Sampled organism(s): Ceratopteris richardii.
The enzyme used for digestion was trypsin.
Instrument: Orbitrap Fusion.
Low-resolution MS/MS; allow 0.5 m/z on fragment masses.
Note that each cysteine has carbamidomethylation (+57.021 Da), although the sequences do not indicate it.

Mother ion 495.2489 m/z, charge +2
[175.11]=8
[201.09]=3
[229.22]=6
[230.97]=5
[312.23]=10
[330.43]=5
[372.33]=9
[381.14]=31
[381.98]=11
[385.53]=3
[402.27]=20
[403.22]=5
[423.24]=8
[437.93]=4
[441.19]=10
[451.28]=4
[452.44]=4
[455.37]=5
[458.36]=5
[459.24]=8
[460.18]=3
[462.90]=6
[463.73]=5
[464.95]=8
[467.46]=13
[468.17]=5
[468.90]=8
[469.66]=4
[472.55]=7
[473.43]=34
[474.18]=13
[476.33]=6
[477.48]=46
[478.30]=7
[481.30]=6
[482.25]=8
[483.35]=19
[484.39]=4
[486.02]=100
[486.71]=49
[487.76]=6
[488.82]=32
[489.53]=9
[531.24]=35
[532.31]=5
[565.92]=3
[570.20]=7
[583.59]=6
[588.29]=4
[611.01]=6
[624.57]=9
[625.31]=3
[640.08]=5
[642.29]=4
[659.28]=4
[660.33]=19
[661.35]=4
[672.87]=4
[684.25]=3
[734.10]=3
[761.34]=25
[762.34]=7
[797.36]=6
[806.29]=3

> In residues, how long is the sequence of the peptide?
Residues: 8.

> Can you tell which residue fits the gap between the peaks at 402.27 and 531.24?
Measured gap 128.97 versus residue mass 129.04: a match to glutamate (E).

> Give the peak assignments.
175.11,y1
201.09,a2
229.22,b2
312.23,b3-H2O
372.33,y6-H2O^2
381.14,y6^2
402.27,y3
403.22,y3+i
441.19,b4-H2O
459.24,b4
486.02,parent-H2O^2
531.24,y4
532.31,y4+i
570.20,b5-H2O
588.29,b5
642.29,y5-H2O
660.33,y5
661.35,y5+i
684.25,b6-H2O
761.34,y6
762.34,y6+i
797.36,b7-H2O

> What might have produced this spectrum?
EVTEENLR 99%

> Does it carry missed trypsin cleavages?
It has none.

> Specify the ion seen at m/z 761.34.
Ion y6 is the peak at m/z 761.34: the last 6 residues (TEENLR), charge 1+.